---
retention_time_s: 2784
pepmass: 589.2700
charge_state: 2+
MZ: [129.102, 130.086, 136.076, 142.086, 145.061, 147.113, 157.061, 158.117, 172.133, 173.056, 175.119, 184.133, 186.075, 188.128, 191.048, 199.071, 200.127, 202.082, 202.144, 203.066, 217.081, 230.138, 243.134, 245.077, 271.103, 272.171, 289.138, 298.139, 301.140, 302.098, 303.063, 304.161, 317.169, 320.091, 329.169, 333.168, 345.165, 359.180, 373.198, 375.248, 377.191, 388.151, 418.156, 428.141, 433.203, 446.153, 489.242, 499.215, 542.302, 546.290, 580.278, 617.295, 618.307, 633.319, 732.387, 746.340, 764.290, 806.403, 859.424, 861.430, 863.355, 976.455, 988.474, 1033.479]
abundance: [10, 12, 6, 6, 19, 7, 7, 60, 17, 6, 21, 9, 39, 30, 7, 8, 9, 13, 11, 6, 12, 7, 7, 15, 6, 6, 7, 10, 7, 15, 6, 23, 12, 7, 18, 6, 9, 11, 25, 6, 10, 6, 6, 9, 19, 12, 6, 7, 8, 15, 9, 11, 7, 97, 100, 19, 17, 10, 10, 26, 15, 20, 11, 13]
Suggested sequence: SGGN(deam)EVSIEER [0.99]
PTMs: deamidation on N4
Calculated monoisotopic mass: 1176.5259 Da
Precursor mass error: -0.4 ppm
Share of listed intensity explained: 46%
Cleavages seen: 9 of 10
Protein's organism: Homo sapiens
Measured neutral mass: 1176.525 Da
Stretches of unproven order: S1-G2
Fragment ions: 175.119: y1, 304.161: y2, 433.203: y3, 546.290: y4, 633.319: y5, 732.387: y6, 861.430: y7, 976.455: y8, 1033.479: y9, 145.061: b2, 202.082: b3, 446.153: b5, 428.141: b5-H2O, 418.156: a5, 173.056: internal GN(deam), 217.081: internal N(deam)E-CO, 243.134: internal IE, 245.077: internal N(deam)E, 302.098: internal GN(deam)E

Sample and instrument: The sample material stems from Homo sapiens. Experimental condition: run type: fraction series; strain: HEK293; material: cells; dose: 250 µg peptide; fraction: 01. Cleavage enzyme: trypsin. Acquired with HCD fragmentation.